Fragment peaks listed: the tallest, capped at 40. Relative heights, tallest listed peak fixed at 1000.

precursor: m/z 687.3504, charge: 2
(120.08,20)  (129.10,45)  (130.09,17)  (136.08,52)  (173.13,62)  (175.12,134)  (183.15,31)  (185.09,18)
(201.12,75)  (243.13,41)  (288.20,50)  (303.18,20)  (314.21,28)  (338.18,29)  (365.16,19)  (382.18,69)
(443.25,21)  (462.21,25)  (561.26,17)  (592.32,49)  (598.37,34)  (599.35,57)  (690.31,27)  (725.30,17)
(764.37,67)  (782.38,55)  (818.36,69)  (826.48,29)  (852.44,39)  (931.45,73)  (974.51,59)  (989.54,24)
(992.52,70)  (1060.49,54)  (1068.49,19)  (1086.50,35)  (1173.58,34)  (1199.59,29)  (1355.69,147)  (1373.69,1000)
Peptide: SLLEIQEEEQR
Confidence in the match: firm, 99%
Molecular formula: C57H96N16O23; Matched intensity: 60%; Order taken from the database: S1-L2
Fragment ions:
173.13: a2
175.12: y1
201.12: b2
303.18: y2
314.21: b3
443.25: b4
561.26: y4
690.31: y5
818.36: y6
931.45: y7
1060.49: y8
1173.58: y9
1199.59: b10
1373.69: prec

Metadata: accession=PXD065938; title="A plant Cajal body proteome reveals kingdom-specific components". Sample organism: Nicotiana benthamiana. Sample details: material: leaf; extract: streptavidin-enriched biotinylated proteins; treatment: biotin labelling; method: Q Exactive HF, top7; pooled peak list. The proteins underwent trypsin digestion. Where isotope peaks gave a fragment's charge, it was converted to its singly charged m/z.